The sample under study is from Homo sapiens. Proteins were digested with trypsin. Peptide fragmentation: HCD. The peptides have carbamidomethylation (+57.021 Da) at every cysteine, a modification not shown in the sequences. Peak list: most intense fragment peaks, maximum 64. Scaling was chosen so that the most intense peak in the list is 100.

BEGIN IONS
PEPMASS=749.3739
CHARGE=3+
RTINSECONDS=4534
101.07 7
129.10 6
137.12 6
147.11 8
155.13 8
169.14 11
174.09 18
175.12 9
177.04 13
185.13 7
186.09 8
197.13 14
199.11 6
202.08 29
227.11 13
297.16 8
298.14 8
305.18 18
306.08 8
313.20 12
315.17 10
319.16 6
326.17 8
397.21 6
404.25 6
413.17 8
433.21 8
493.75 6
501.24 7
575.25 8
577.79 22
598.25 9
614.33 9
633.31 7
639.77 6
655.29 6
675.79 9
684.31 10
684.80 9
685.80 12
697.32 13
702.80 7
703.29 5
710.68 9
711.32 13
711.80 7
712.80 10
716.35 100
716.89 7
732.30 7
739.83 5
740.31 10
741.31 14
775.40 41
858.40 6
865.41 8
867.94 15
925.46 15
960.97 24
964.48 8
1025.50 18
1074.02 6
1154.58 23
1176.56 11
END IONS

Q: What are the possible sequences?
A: VPEADGQPAVQPAKEDLGPGDR
Estimated probability: 99%

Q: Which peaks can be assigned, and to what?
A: 175.12: y1; 174.09: y3^2+; 501.24: y5; 614.33: y6; 858.40: y8; 493.75: y9^2+; 1154.58: y11; 577.79: y11^2+; 775.40: y15^2+; 867.94: y17^2+; 925.46: y18^2+; 960.97: y19^2+; 1025.50: y20^2+; 1074.02: y21^2+; 716.35: y21^3+; 197.13: b2; 326.17: b3; 397.21: b4; 697.32: b7; 865.41: b9; 964.48: b10; 633.31: y12-17^2+; 169.14: a2; 297.16: internal-QPA; 298.14: internal-PEA; 413.17: internal-PEAD; 598.25: internal-PEADGQ